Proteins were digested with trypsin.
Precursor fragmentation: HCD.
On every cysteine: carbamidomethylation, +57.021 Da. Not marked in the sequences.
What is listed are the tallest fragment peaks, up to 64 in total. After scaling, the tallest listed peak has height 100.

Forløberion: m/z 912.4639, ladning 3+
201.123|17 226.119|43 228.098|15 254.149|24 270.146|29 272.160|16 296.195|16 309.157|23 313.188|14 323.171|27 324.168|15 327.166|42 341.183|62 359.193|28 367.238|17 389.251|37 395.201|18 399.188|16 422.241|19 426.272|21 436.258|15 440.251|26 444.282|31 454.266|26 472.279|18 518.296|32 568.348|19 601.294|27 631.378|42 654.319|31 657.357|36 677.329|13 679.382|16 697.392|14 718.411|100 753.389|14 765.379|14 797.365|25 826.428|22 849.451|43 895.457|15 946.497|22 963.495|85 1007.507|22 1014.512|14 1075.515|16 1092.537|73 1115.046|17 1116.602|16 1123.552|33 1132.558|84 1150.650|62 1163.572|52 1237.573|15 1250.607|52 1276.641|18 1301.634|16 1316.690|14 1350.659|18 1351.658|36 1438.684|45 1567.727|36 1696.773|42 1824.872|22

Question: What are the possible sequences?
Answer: LASSLPQTLKEESTSAENMSLETLR (near certain, 98%)

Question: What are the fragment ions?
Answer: 201.123 int(SL), 226.119 int(PQ), 254.149 b3-H2O, 272.160 b3, 309.157 int(PQT-H2O), 327.166 int(PQT), 341.183 b4-H2O, 359.193 b4, 389.251 y3, 440.251 int(LPQT), 444.282 a5, 454.266 b5-H2O, 472.279 b5, 518.296 y4, 568.348 int(PQTLK), 631.378 y5, 679.382 b7-H2O, 697.392 b7, 718.411 y6, 849.451 y7, 963.495 y8, 1075.515 y9-NH3, 1092.537 y9, 1123.552 y20-H2O++, 1132.558 y20++, 1150.650 b11-H2O, 1163.572 y10, 1250.607 y11, 1351.658 y12, 1438.684 y13, 1567.727 y14, 1696.773 y15, 1824.872 y16

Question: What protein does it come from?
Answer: DNA repair protein XRCC4 (Xrcc4, Q924T3), residues 293 to 317.

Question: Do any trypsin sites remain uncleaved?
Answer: No cut occurred after K10, so the count is 1.

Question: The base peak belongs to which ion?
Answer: The annotation at m/z 718.411 is y6, which stands for the last 6 residues (SLETLR), charge 1+.

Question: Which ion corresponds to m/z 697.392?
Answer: The peak at m/z 697.392 is b7: the first 7 residues (LASSLPQ), charge 1+.